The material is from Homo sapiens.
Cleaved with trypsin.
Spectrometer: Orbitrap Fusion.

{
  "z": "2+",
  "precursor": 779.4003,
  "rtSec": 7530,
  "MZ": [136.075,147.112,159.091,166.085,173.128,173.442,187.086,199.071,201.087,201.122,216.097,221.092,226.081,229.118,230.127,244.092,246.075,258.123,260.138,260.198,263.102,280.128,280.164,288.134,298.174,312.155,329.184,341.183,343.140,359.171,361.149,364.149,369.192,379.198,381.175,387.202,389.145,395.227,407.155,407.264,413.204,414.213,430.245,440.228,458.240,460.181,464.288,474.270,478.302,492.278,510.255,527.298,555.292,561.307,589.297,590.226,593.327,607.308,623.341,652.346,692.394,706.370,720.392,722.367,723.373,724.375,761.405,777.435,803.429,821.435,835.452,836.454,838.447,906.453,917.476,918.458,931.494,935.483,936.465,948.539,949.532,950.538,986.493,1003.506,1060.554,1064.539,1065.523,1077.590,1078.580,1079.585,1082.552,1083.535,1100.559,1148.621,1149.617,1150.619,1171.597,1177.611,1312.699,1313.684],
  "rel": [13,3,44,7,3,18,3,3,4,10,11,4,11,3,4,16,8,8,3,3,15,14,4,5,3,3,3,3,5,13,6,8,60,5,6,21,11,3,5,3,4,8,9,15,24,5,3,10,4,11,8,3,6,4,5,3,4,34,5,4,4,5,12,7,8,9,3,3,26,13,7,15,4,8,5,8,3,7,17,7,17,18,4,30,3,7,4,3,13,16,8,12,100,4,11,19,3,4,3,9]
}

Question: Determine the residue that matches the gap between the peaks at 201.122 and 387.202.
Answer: The gap equals 186.080 and corresponds to tryptophan (W), which has a residue mass of 186.079.

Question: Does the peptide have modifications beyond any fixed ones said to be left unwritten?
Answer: No reportable modification.

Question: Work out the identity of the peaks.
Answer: 166.085 is y1, 280.128 is y2, 381.175 is y3, 722.367 is y6, 906.453 is y8, 1003.506 is y9, 1100.559 is y10, 1171.597 is y11, 201.122 is b2, 387.202 is b3, 458.240 is b4, 555.292 is b5, 652.346 is b6, 1064.539 is b10, 1177.611 is b11, 263.102 is y2-NH3, 364.149 is y3-NH3, 986.493 is y9-NH3, 1082.552 is y10-H2O, 1083.535 is y10-NH3, 369.192 is b3-H2O, 440.228 is b4-H2O, 931.494 is b9-H2O, 173.128 is a2, 430.245 is a4, 527.298 is a5, 216.097 is int TN, 229.118 is int ID, 230.127 is int WA-CO, 258.123 is int WA, 260.138 is int TW-CO, 280.164 is int PSI-H2O, 288.134 is int TW, 298.174 is int PSI, 359.171 is int TWA, 379.198 is int PPPS, 395.227 is int PPSI, 413.204 is int PSID, 492.278 is int PPPSI, 510.255 is int PPSID, 607.308 is int PPPSID, 623.341 is int PPSIDL, 159.091 is W immonium

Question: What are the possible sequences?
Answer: VTWAPPPSIDLTNF
Assignment confidence: near certain

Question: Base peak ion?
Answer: At m/z 1100.559: y10, corresponding to the last 10 residues (PPPSIDLTNF), charge 1+.

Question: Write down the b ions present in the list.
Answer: b2, b3, b4, b5, b6, b10 and b11.

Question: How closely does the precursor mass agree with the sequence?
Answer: The calculated value is m/z 779.4010, and the resulting error is -0.9 ppm.